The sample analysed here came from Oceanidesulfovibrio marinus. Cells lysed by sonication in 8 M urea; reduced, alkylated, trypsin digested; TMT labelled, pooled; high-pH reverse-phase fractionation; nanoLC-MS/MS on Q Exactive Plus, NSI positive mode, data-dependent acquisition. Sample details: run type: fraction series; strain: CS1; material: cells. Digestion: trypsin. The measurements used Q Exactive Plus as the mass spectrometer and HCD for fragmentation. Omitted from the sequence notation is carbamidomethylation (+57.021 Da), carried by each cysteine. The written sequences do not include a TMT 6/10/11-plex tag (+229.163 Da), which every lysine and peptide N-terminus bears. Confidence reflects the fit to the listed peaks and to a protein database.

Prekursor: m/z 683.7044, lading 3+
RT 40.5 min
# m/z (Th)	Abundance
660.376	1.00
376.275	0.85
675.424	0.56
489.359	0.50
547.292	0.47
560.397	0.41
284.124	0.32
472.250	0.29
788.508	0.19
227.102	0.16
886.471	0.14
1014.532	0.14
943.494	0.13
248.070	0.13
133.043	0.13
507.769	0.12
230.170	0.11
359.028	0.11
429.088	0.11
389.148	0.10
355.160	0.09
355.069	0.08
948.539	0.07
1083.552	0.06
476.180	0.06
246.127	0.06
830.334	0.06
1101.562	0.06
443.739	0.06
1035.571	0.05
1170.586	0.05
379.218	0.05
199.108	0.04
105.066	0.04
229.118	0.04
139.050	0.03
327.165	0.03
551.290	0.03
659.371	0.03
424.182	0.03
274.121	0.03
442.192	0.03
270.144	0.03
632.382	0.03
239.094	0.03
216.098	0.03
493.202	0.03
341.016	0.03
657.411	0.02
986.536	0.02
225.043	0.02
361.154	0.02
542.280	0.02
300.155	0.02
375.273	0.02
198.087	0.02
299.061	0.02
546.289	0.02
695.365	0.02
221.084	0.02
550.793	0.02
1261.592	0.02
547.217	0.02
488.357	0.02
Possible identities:
1. TTDIPEGASCLDALK: very strong
Modifications: only the fixed ones
Molecular formula: C82[13C]8H151N19[15N]2O30S
Precursor error: +2.3 ppm
Share of listed intensity explained: 81%
Bonds covered: 11 of 14
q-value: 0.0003
Order not fixed by the main ion series: T1-D3, P5-E6
Peak annotations: immonium C(cam) at 133.043 | internal-GAS-H2O at 198.087 | internal-PE-CO at 199.108 | internal-GAS at 216.098 | internal-PE at 227.102 | internal-DI at 229.118 | tag ion at 230.170 | internal-CL-CO at 246.127 | internal-SC at 248.070 | internal-CL at 274.121 | internal-PEG at 284.124 | internal-LDA at 300.155 | internal-PEGA at 355.160 | internal-SCL at 361.154 | y1 at 376.275 | internal-CLD at 389.148 | internal-PEGAS at 442.192 | internal-SCLD at 476.180 | y2 at 489.359 | b3 at 547.292 | y3 at 560.397 | a4 at 632.382 | y4-H2O at 657.411 | b4 at 660.376 | y4 at 675.424 | y11++ at 695.365 | y5 at 788.508 | b6 at 886.471 | b7 at 943.494 | y6 at 948.539 | a8 at 986.536 | b8 at 1014.532 | y7 at 1035.571 | b9-H2O at 1083.552 | b9 at 1101.562 | b10 at 1261.592